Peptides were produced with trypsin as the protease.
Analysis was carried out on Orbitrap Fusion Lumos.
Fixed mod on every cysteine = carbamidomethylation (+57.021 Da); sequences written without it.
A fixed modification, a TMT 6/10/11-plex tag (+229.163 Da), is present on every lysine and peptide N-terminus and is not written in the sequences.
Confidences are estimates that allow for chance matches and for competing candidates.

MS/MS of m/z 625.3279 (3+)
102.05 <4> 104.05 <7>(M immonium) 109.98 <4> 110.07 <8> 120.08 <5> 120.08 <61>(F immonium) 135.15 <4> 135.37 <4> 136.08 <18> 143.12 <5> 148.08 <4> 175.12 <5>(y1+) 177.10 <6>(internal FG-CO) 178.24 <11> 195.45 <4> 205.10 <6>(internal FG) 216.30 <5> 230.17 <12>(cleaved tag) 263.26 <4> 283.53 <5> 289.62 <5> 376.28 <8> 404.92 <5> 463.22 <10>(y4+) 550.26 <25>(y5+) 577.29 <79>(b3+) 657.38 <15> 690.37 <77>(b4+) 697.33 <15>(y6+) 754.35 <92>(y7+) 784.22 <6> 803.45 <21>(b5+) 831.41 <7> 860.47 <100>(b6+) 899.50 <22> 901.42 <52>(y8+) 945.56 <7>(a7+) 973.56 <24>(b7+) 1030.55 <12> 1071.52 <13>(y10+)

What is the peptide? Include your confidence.
MTDIIGLFGFSSNSR
P(correct): 99%
Lower-ranked matches: n/a

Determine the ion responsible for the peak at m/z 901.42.
m/z 901.42 is due to y8+, that is, the last 8 residues (FGFSSNSR), charge 1+.